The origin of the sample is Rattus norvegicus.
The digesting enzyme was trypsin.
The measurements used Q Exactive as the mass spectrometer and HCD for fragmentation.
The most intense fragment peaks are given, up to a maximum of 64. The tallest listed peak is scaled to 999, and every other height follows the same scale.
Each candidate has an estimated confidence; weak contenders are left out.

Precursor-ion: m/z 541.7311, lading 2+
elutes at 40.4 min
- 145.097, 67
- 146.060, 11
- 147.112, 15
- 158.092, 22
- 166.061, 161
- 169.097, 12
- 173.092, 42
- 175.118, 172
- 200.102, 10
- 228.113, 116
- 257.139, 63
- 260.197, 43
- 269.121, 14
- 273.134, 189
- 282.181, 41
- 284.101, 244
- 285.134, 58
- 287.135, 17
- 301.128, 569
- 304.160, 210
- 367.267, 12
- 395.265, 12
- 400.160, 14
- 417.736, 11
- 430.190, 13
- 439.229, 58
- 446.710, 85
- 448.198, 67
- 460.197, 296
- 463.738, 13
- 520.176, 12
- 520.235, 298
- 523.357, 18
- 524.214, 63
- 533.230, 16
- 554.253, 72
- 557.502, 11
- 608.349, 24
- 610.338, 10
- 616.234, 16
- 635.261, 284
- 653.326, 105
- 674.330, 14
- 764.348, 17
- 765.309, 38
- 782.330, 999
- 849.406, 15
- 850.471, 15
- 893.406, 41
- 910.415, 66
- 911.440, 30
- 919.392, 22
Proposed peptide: YHFDSEER, 99%
Mods: none; Mass error: +1.1 ppm; Share of listed intensity explained: 69%; Cleavages seen: 6 of 7; From protein: Paternally-expressed gene 3 protein (Peg3, A0A8I5Y6D0); Observed mass: 1081.448 Da
Peak labels: y1 = 175.12 | y2 = 304.16 | y4 = 520.24 | y5 = 635.26 | y6 = 782.33 | y7 = 919.39 | y7++ = 460.20 | b2 = 301.13 | b3 = 448.20 | y1-NH3 = 158.09 | y2-NH3 = 287.14 | y6-NH3 = 765.31 | b3-H2O = 430.19 | a2 = 273.13 | HF-CO internal = 257.14 | HF internal = 285.13 | HFD internal = 400.16